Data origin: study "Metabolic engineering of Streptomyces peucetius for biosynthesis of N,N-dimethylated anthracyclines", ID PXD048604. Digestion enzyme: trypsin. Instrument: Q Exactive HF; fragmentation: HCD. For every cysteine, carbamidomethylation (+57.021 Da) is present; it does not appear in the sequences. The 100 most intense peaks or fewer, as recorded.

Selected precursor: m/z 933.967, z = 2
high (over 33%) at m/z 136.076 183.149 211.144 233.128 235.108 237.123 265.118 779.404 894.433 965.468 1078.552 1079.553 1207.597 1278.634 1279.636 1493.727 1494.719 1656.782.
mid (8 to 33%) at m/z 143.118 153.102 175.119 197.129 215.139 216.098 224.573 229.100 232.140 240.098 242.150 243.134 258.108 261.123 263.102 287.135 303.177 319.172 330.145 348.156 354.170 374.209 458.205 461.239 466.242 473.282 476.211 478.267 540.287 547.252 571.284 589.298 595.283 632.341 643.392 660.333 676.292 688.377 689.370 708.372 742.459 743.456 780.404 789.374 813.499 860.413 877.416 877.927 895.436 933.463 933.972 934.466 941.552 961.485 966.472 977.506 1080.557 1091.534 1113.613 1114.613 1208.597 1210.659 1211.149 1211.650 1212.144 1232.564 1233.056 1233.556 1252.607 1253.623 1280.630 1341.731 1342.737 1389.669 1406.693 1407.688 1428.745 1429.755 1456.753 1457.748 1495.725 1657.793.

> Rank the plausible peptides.
* LPYSQAELADAIEYAGR (99%)

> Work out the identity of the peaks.
136.076 = immonium Y; 175.119 = y1; 183.149 = a2; 211.144 = b2; 215.139 = EL-CO internal; 216.098 = SQ internal; 232.140 = y2; 233.128 = PY-CO internal; 235.108 = YA internal; 243.134 = EL internal; 258.108 = ADA internal; 261.123 = PY internal; 287.135 = SQA internal; 303.177 = y3; 330.145 = PYS-H2O internal; 348.156 = PYS internal; 374.209 = b3; 461.239 = b4; 466.242 = y4; 476.211 = PYSQ internal; 547.252 = PYSQA internal; 571.284 = b5-H2O; 589.298 = b5; 595.283 = y5; 632.341 = a6; 660.333 = b6; 676.292 = PYSQAE internal; 708.372 = y6; 779.404 = y7; 780.404 = y7+i; 789.374 = b7; 877.416 = y16²⁺; 894.433 = y8; 895.436 = y8+i; 965.468 = y9; 966.472 = y9+i; 1078.552 = y10; 1079.553 = y10+i; 1080.557 = y10+2i; 1207.597 = y11; 1208.597 = y11+i; 1278.634 = y12; 1279.636 = y12+i; 1280.630 = y12+2i; 1389.669 = y13-NH3; 1406.693 = y13; 1407.688 = y13+i; 1493.727 = y14; 1494.719 = y14+i; 1495.725 = y14+2i; 1656.782 = y15; 1657.793 = y15+i

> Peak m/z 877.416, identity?
The signal at m/z 877.416 is annotated y16²⁺: the last 16 residues (PYSQAELADAIEYAGR), charge 2+.